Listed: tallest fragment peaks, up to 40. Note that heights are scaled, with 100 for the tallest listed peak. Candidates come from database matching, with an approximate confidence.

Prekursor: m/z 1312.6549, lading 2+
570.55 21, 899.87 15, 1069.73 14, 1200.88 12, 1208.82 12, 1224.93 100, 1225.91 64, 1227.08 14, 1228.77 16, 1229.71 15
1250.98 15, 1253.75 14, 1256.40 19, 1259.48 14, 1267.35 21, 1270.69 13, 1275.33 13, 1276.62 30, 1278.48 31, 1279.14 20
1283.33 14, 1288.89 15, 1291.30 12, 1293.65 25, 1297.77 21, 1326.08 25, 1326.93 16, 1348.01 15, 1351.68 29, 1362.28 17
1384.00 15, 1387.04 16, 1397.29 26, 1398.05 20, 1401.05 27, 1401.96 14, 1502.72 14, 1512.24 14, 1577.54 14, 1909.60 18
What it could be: {"VLNVSTGELDEAATPEVSLEPGSGPR": 0.60}
Observed mass: 2623.295 Da
Peak annotations: 570.55 y6, 899.87 y9, 1200.88 a12, 1224.93 y12, 1225.91 y12 iso1, 1228.77 b12, 1229.71 b12 iso1, 1326.08 y13, 1326.93 y13 iso1, 1384.00 b14-NH3, 1401.05 b14, 1401.96 b14 iso1

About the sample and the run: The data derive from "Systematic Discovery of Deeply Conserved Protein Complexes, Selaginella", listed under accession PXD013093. Sample from Selaginella moellendorffii. Conditions of this sample: run type: fraction series; material: green tissue; extract: native protein extract, size exclusion chromatography; fraction: SEC fraction 12. Digestion enzyme: trypsin. Instrument of acquisition: Orbitrap Fusion Lumos. Fragment m/z values are accurate only to about 0.5.